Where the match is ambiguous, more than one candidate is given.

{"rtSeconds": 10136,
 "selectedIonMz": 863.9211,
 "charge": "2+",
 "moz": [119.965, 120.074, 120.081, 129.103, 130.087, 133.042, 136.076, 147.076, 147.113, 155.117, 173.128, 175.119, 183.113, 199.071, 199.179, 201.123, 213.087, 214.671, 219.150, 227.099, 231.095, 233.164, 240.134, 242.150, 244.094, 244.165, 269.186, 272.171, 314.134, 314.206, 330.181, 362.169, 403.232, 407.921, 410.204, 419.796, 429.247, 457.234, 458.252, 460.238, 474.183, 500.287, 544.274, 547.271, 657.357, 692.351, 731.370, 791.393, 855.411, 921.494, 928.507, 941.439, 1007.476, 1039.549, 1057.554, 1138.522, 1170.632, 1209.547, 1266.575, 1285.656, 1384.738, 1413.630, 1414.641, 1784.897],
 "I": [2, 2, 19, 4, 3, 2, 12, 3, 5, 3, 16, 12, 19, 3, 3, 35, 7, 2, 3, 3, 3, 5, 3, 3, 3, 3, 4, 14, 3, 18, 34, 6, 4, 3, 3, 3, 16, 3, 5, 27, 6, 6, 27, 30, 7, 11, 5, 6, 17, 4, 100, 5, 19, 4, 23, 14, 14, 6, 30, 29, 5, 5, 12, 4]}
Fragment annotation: 147.113: y1 | 460.238: y4 | 547.271: y5 | 791.393: y7 | 1007.476: y9 | 1138.522: y10 | 1209.547: y11 | 1266.575: y12 | 1413.630: y13 | 201.123: b2 | 314.206: b3 | 129.103: y1-H2O | 130.087: y1-NH3 | 183.113: b2-H2O | 500.287: b5-H2O | 173.128: a2 | 855.411: precursor-NH3(2+) | 314.134: internal PSE | 120.081: imm. F
First choice: SLLFGAMSEMISPSEK (confidence 99%)
Chemical formula: C75H123N17O25S2 | Theoretical neutral mass: 1725.8317 Da | Cleavages seen: 10 of 15 | Protein: Treslin (TICRR, Q7Z2Z1) | Position in protein: 1067-1082 | Protein's organism: Homo sapiens | Order not fixed by the main ion series: S1-L2, S8-E9, M10-I11, P13-E15

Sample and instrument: In terms of species, the sample is from Homo sapiens. Recorded for this sample: strain: K562; treatment: none (nuclear proteome); extract: nuclear extract, FASP digest; method: label-free, SAX fractionation; fraction: SAX pH 3. Enzymatic digestion was performed using trypsin. The fragments were produced by HCD.